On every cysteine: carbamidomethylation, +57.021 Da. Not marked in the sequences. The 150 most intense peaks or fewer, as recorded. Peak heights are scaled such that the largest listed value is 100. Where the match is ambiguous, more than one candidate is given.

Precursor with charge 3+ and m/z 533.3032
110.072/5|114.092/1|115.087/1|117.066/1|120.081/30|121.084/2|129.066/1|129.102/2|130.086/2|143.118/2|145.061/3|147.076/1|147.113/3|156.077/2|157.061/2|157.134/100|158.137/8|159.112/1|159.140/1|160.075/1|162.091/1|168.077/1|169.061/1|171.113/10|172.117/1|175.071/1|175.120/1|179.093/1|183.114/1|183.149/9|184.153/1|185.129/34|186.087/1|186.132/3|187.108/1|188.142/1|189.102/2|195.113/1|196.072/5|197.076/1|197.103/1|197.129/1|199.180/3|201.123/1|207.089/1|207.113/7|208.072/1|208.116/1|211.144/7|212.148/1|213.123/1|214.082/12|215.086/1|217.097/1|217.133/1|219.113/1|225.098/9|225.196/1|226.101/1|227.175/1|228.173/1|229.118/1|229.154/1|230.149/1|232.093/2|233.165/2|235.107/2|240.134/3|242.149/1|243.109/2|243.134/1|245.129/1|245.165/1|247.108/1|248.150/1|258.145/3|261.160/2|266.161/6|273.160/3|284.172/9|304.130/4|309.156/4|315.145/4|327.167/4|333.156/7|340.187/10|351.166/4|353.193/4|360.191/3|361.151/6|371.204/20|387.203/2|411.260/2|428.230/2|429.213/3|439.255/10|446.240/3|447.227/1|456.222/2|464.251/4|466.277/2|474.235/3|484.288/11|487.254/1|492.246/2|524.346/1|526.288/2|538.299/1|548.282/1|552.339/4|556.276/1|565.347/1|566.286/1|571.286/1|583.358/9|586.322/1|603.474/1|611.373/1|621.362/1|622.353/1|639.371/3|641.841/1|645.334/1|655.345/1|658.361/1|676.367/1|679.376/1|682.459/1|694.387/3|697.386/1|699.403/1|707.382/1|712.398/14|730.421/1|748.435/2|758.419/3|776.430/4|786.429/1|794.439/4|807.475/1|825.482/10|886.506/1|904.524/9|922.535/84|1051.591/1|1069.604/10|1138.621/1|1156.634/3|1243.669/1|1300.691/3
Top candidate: AILGSSFPLEVISHK
Reliability: 99%
Modified residues: none; Molecular formula: C74H120N18O21; Calculated mass: 1596.8875 Da; Precursor error: +0.1 ppm; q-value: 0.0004; Residues whose order the peaks leave open: A1-I2
Fragment assignments: 110.072 -> imm H | 117.066 -> int. GS-CO | 120.081 -> imm F | 121.084 -> imm F isotope | 129.102 -> y1-H2O | 130.086 -> y1-NH3 | 143.118 -> int. LG-CO | 145.061 -> int. GS | 147.076 -> int. SS-CO | 147.113 -> y1 | 157.061 -> int. SS-H2O | 157.134 -> a2 | 158.137 -> a2 isotope | 159.140 -> a2 2nd isotope | 171.113 -> int. LG | 172.117 -> int. LG isotope | 175.071 -> int. SS | 183.114 -> int. IS-H2O | 183.149 -> int. PL-CO | 184.153 -> int. PL-CO isotope | 185.129 -> b2 | 186.132 -> b2 isotope | 197.103 -> int. SH-CO | 199.180 -> int. IL-CO | 201.123 -> int. IS | 207.089 -> int. SH-H2O | 207.113 -> int. SF-CO | 208.116 -> int. SF-CO isotope | 211.144 -> int. PL | 212.148 -> int. PL isotope | 214.082 -> int. GSS-H2O | 215.086 -> int. GSS-H2O isotope | 217.097 -> int. SF-H2O | 217.133 -> int. FP-CO | 225.098 -> int. SH | 226.101 -> int. SH isotope | 227.175 -> int. IL | 229.118 -> int. EV | 232.093 -> int. GSS | 235.107 -> int. SF | 240.134 -> int. LGS-H2O | 243.134 -> int. LE | 245.129 -> int. FP | 258.145 -> int. LGS | 266.161 -> y2-H2O | 284.172 -> y2 | 340.187 -> int. PLE | 353.193 -> y3-H2O | 371.204 -> y3 | 439.255 -> int. PLEV | 466.277 -> y4-H2O | 484.288 -> y4 | 487.254 -> int. FPLE | 552.339 -> int. PLEVI | 565.347 -> y5-H2O | 583.358 -> y5 | 639.371 -> int. PLEVIS | 641.841 -> y12-H2O 2+ | 658.361 -> b7-H2O | 676.367 -> b7 | 694.387 -> y6-H2O | 712.398 -> y6 | 807.475 -> y7-H2O | 825.482 -> y7 | 886.506 -> b9 | 904.524 -> y8-H2O | 922.535 -> y8 | 1051.591 -> y9-H2O | 1069.604 -> y9 | 1138.621 -> y10-H2O | 1156.634 -> y10 | 1243.669 -> y11 | 1300.691 -> y12

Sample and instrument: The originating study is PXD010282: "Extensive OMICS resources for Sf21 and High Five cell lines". Organisms in this study: Spodoptera frugiperda and Trichoplusia ni. The digest was prepared with trypsin. Fragments with a clear isotope pattern were recalculated as singly charged ions.